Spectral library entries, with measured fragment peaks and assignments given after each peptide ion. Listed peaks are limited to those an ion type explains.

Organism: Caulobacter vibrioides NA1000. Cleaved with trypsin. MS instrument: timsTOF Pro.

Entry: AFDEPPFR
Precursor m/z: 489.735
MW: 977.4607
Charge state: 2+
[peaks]
mz=334.1396 | y=70 | assignment=b_3
mz=498.2785 | y=37 | assignment=y_4-H2O
mz=499.2623 | y=122 | assignment=y_4-NH3
mz=516.2919 | y=999 | assignment=y_4
mz=627.3252 | y=105 | assignment=y_5-H2O
mz=645.3314 | y=330 | assignment=y_5
mz=742.3555 | y=31 | assignment=y_6-H2O
mz=760.3599 | y=858 | assignment=y_6
Confidence in the match: almost certain